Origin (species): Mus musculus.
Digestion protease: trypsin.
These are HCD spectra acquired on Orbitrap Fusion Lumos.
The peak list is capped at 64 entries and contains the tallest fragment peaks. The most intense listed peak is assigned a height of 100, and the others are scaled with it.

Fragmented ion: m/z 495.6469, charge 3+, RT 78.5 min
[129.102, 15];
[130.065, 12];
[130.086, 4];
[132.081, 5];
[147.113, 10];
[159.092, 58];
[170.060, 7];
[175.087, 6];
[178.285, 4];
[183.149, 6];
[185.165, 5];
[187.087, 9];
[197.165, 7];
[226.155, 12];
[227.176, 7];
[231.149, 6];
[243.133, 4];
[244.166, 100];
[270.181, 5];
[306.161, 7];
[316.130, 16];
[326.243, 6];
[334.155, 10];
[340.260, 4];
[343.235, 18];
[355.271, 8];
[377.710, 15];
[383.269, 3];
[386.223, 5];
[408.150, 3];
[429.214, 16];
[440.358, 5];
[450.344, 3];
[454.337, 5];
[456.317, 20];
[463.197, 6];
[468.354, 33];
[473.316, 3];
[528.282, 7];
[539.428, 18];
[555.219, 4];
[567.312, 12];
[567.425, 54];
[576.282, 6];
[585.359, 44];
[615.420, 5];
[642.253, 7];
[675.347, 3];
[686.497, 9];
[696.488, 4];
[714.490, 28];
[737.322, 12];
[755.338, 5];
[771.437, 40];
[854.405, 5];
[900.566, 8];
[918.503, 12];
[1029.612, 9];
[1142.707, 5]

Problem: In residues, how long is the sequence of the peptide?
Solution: 12 residues in total.

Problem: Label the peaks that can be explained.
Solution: 147.113 -> y1 +K, 244.166 -> y2 +P, 343.235 -> y3 +V, 456.317 -> y4 +I, 585.359 -> y5 +E, 771.437 -> y6 +W, 386.223 -> y6++, 918.503 -> y7 +F, 355.271 -> b3 +KLL, 468.354 -> b4 +L, 567.425 -> b5 +V, 714.490 -> b6 +F, 900.566 -> b7 +W, 1029.612 -> b8 +E, 1142.707 -> b9 +I, 129.102 -> y1-H2O, 130.086 -> y1-NH3, 226.155 -> y2-H2O, 377.710 -> y6-NH3++, 450.344 -> b4-H2O, 696.488 -> b6-H2O, 440.358 -> a4, 539.428 -> a5, 686.497 -> a6, 227.176 -> internal LL, 243.133 -> internal EI, 306.161 -> internal FW-CO, 316.130 -> internal WE, 326.243 -> internal LLV, 334.155 -> internal FW, 340.260 -> internal LLL, 429.214 -> internal WEI, 463.197 -> internal FWE, 528.282 -> internal WEIV, 576.282 -> internal FWEI, 159.092 -> immonium W

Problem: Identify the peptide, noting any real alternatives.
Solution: KLLLVFWEIVPK (confidence 0.99)

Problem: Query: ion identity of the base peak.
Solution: Ion y2 is the peak at m/z 244.166: the last 2 residues (PK), charge 1+.

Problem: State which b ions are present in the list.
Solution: b3, b4, b5, b6, b7, b8 and b9.

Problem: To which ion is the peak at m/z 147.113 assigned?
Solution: For m/z 147.113, the assignment is y1: the last residue (K), charge 1+.

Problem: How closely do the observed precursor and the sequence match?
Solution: The m/z should be 495.6462 in theory, so the error is +1.5 ppm.